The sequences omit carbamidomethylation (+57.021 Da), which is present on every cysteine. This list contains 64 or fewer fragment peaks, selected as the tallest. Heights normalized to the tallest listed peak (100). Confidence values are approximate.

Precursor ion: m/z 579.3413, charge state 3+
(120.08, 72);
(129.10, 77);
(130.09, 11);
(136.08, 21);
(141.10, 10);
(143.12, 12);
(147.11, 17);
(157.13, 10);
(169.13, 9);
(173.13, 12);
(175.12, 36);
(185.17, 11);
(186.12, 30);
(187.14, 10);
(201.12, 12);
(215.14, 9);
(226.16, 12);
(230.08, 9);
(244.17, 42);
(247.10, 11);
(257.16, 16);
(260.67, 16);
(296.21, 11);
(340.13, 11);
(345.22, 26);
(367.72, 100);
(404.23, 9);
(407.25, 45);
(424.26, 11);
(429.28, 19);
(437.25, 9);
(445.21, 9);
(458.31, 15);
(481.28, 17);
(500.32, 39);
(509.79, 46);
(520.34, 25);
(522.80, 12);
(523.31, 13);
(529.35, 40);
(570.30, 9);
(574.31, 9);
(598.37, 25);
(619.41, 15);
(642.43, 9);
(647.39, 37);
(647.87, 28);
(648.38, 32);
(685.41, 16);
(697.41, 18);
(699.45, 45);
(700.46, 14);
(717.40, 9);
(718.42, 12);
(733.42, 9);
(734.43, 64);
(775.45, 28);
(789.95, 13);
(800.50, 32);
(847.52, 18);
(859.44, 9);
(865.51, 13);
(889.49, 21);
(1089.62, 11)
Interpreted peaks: immonium F 120.08, y1-H2O 129.10, y1-NH3 130.09, y1 147.11, int GK 186.12, y2-H2O 226.16, y2 244.17, int AGK 257.16, b4²⁺ 260.67, b6²⁺ 367.72, int FAGK 404.23, b3 407.25, b7²⁺ 424.26, y4 429.28, b8²⁺ 481.28, y5 500.32, b9²⁺ 509.79, b4 520.34, b5 619.41, y6 647.39, b6-NH3 717.40, y7 718.42, b6 734.43, y8 775.45, b7 847.52, y9 889.49, b10 1089.62
Assignment: RLHLVDLNGAFAGKPK
Match probability: 99%
Next best: n/a
Precursor mass error: +7.3 ppm | Intensity explained: 58% | Bond coverage: 12 of 15 | Stretches of unproven order: R1-H3, G13-K14

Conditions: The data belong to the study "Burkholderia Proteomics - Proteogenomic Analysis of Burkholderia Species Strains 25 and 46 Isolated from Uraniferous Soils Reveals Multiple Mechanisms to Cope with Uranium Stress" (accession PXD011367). Derived from Burkholderia sp. H5.7(2011). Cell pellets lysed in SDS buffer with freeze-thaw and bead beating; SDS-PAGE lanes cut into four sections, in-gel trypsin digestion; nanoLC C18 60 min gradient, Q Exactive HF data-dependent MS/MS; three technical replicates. Sample details: strain: SRS-46; genome: SAMN08567954; material: cells; treatment: uranyl nitrate; dose: 1000 µM uranium; time: 1 day; medium: 4 M medium with 0.04% yeast extract. Enzymatic digestion was performed using trypsin.